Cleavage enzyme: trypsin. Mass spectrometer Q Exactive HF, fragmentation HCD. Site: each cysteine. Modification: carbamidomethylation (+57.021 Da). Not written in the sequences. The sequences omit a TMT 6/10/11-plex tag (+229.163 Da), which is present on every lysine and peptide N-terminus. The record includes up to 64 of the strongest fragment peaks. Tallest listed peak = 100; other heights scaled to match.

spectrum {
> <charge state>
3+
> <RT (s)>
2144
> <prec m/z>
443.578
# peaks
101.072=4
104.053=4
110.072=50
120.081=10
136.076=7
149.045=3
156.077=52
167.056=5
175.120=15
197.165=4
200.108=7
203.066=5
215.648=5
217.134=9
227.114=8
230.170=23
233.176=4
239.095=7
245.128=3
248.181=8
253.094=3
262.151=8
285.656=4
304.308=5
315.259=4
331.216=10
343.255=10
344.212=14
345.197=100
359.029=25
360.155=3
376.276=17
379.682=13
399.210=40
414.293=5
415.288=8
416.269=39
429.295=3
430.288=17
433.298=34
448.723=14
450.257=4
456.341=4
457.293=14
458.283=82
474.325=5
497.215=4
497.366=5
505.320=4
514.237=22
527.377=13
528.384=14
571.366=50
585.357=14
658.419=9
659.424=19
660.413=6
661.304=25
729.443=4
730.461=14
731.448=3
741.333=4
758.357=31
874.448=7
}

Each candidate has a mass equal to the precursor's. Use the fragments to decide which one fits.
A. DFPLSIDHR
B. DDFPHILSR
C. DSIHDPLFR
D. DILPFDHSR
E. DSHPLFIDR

D
The number of matched b and y ions is 2 for A, 3 for B, 3 for C, 11 for D and 2 for E.

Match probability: 99%
Matched peaks:
175.120 → y1 +R
262.151 → y2 +S
399.210 → y3 +H
200.108 → y3^2
514.237 → y4 +D
661.304 → y5 +F
758.357 → y6 +P
379.682 → y6^2
345.197 → b1 +D
458.283 → b2 +I
571.366 → b3 +L
497.215 → y4-NH3
741.333 → y6-NH3
430.288 → a2
217.134 → internal-PF-CO
245.128 → internal-PF
253.094 → internal-DH
360.155 → internal-PFD
110.072 → H immonium
120.081 → F immonium
230.170 → intact tag